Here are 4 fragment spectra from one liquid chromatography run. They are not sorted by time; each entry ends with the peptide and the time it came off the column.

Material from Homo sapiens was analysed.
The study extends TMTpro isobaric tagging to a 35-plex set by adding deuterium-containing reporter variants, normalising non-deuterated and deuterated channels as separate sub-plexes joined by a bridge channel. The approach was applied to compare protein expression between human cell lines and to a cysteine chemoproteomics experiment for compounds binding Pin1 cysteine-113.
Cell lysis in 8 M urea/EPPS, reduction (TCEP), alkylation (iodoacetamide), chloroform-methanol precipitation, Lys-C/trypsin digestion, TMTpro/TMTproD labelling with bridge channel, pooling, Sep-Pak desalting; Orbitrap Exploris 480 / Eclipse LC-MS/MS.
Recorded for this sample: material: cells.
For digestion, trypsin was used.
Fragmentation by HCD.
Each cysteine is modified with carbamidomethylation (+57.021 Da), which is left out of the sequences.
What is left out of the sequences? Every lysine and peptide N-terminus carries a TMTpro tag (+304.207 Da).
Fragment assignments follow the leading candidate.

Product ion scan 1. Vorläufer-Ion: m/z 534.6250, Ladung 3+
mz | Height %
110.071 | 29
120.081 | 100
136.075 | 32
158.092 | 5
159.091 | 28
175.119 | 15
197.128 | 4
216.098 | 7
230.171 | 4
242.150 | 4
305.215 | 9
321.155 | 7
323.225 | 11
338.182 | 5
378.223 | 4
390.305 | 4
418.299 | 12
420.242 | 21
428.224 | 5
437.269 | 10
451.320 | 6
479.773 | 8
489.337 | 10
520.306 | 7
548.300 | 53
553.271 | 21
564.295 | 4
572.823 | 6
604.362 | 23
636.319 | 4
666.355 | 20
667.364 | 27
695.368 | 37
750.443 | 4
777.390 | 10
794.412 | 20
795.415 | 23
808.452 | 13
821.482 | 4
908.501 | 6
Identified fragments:
120.081: imm. F
548.300: b2
695.368: b3
136.075: imm. Y
420.242: b1
553.271: y4
794.412: y6
666.355: y5
175.119: y1
808.452: b4
777.390: y6-17
305.215: cleaved tag
520.306: a2
216.098: int. SQ
321.155: y2-17
338.182: y2
158.092: y1-17
242.150: int. LQ
Likeliest peptide: DQFLQLSQYR 99%
RT: 55.9 min

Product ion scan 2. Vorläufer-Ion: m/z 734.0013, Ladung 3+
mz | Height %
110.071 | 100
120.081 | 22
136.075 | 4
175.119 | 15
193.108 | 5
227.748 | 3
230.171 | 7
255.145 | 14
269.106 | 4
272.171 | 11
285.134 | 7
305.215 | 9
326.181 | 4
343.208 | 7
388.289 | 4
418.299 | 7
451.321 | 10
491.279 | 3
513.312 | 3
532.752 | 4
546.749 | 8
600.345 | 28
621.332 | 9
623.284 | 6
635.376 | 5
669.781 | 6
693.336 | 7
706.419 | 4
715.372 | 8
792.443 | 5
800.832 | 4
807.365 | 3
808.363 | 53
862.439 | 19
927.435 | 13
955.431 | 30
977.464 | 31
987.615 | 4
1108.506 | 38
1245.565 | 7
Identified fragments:
110.071: imm. H
808.363: b5
1108.506: y10
977.464: y9
955.431: b6
600.345: y6
120.081: imm. F
862.439: y8
175.119: y1
255.145: y2-17
927.435: a6
272.171: y2
305.215: cleaved tag
715.372: y7
546.749: b7^2
1245.565: y11
693.336: b4
285.134: int. FH
343.208: y3
669.781: b9^2
623.284: y11^2
269.106: int. HM
800.832: b11^2
326.181: y3-17
491.279: b2
513.312: y5
Likeliest peptide: GESDDFHMDFDSAVAPR 99%
RT: 52.1 min

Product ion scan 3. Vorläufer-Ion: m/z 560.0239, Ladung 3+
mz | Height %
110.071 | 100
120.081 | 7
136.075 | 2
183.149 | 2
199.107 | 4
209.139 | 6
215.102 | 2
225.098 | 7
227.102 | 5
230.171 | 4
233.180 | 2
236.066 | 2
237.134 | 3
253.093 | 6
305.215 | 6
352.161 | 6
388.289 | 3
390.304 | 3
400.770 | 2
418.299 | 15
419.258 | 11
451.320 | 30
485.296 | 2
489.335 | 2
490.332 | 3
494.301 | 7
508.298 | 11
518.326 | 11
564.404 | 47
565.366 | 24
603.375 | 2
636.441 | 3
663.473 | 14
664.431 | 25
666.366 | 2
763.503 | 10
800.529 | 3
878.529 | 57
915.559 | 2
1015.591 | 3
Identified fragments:
110.071: imm. H
878.529: b5
564.404: y2
451.320: y1
664.431: b3
565.366: b2
418.299: b1
663.473: y3
508.298: b6^2
763.503: b4
120.081: imm. F
225.098: int. DH-28
253.093: int. DH
305.215: cleaved tag
209.139: int. HV-28
352.161: int. VDH
237.134: int. HV
800.529: y4
390.304: a1
636.441: a3
1015.591: b6
915.559: y5
400.770: y4^2
215.102: int. VD
Likeliest peptide: LFVVDHVIK 99%
RT: 70.1 min

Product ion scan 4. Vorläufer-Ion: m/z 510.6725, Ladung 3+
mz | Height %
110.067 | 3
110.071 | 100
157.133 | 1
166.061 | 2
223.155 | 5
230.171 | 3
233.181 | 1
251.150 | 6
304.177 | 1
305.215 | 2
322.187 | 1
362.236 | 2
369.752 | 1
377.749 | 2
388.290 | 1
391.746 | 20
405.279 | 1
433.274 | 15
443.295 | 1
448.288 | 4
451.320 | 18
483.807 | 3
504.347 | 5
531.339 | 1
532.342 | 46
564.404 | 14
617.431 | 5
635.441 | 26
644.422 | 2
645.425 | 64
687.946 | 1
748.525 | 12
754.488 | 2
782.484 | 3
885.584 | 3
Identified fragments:
110.071: imm. H
645.425: b3
532.342: b2
635.441: y3
391.746: b4^2
451.320: y1
748.525: y4
251.150: int. LH
223.155: int. LH-28
617.431: a3
504.347: a2
448.288: b5^2
782.484: b4
885.584: y5
305.215: cleaved tag
754.488: a4
531.339: b7-18^2
443.295: y5^2
Likeliest peptide: VQLHLLAK 90%; or VQLHLALK 5%
These differ by one swap of neighbours.
RT: 55.7 min